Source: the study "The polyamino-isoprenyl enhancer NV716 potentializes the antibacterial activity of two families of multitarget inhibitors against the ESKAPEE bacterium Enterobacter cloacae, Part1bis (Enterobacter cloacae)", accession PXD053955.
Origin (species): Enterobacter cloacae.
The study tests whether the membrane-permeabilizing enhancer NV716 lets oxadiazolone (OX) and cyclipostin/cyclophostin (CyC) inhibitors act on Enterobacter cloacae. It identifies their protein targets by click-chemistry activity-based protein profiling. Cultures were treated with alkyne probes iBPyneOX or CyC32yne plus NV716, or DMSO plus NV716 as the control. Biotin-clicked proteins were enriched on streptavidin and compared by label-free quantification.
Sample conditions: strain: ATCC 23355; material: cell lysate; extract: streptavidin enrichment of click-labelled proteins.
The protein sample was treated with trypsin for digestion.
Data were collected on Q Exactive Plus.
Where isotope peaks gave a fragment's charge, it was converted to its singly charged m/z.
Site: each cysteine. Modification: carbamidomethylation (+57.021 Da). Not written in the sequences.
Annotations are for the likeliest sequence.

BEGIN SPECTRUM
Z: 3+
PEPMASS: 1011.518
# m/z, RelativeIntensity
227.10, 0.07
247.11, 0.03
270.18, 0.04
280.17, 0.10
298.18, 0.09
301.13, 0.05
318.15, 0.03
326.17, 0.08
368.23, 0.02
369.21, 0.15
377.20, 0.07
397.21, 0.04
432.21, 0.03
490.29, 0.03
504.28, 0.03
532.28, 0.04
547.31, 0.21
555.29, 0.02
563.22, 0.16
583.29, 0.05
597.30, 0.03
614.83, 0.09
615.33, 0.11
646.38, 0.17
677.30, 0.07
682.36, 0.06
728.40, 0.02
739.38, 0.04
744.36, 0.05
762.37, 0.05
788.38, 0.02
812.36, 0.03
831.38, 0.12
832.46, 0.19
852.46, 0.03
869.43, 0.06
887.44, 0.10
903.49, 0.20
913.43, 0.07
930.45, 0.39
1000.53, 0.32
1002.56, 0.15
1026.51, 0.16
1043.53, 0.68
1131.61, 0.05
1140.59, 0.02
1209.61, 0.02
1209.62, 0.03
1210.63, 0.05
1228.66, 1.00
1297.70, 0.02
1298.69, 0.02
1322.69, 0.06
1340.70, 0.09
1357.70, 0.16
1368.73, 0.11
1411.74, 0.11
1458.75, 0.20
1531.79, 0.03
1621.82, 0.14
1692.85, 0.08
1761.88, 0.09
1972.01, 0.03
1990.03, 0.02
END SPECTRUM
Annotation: 227.10 int. EP; 270.18 int. VGL; 280.17 int. IPS-18; 298.18 int. IPS; 301.13 b2; 326.17 int. PEV; 368.23 int. PK[+43.0058]V; 369.21 int. PSIA; 377.20 y3; 397.21 int. PEVA; 490.29 y4; 532.28 int. PSIAY; 547.31 y5; 563.22 b4; 583.29 int. PEVAW; 614.83 y11(2+); 646.38 y6; 682.36 int. PEVAWV; 831.38 b6; 832.46 y7; 903.49 y8; 913.43 b7-17; 930.45 b7; 1002.56 y9; 1026.51 b8-17; 1043.53 b8; 1131.61 y10; 1140.59 b9; 1209.61 b10-18; 1228.66 y11; 1322.69 b11-18; 1340.70 b11; 1357.70 y12; 1411.74 b12; 1458.75 y13; 1621.82 y14; 1692.85 y15; 1972.01 y18-18; 1990.03 y18
Proposed sequence: HYFDPK[+43.0058]VIPSIAYTEPEVAWVGLTEK
Probability: 90%
Monoisotopic mass: 3031.5331 Da
Bond coverage: 19 of 25
Measured neutral mass: 3031.532 Da
Residues whose order the peaks leave open: H1-Y2, F3-D4, P5-K6, S10-I11, T24-K26